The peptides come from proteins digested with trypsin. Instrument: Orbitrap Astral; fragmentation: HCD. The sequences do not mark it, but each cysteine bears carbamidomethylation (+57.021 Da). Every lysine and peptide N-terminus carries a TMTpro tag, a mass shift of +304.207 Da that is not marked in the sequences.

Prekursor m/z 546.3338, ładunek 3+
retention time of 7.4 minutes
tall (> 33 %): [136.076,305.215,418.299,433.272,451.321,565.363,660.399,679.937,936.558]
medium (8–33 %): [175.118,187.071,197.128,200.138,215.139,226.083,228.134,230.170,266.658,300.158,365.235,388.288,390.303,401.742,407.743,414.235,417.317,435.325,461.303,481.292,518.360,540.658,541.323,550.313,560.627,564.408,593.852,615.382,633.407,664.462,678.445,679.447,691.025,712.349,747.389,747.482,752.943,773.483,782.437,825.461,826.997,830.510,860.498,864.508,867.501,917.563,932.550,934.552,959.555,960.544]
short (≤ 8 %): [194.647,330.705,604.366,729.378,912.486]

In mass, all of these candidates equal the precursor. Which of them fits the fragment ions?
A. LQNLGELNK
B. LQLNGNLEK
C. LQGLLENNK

Select A (LQNLGELNK). Count the b and y ions that match: 9 for A, 5 for B and 3 for C.

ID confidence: almost certain
Fragment ions:
internal-LGE 300.158
tag ion 305.215
a1 390.303
b1 418.299
y1 451.321
a2 518.360
p-NH3(3+) 540.658
y2 565.363
b3 660.399
y3 678.445
b4 773.483
b5 830.510
y5 864.508
b6 959.555